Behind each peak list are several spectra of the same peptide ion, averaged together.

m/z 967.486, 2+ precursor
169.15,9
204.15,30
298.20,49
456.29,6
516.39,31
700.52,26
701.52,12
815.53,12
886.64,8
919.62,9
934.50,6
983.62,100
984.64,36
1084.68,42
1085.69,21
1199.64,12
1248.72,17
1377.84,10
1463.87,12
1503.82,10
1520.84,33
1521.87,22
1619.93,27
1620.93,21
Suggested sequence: WQVGSEYTPADAIAQGLK
How sure: very high, 99%
Mods: none | Molecular formula: C87H132N22O28 | Calculated mass: 1932.9581 Da | Explained intensity: 83% | Backbone bonds with an ion: 9 of 17 | Order not fixed by the main ion series: W1-Q2, S5-Y7, A12-I13, A14-K18
Fragment assignments:
169.15,9 (none)
204.15,30 (none)
298.20,49 (b2-NH3)
456.29,6 (none)
516.39,31 (y5)
700.52,26 (y7)
701.52,12 (y7 13C)
815.53,12 (y8)
886.64,8 (y9)
919.62,9 (none)
934.50,6 (b8-NH3)
983.62,100 (y10)
984.64,36 (y10 13C)
1084.68,42 (y11)
1085.69,21 (y11 13C)
1199.64,12 (none)
1248.72,17 (none)
1377.84,10 (none)
1463.87,12 (y14)
1503.82,10 (y15-NH3)
1520.84,33 (y15)
1521.87,22 (y15 13C)
1619.93,27 (y16)
1620.93,21 (y16 13C)

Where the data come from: Organism(s): Zea mays. Precursor fragmentation: HCD. MS2 resolution: low (0.5 m/z tolerance).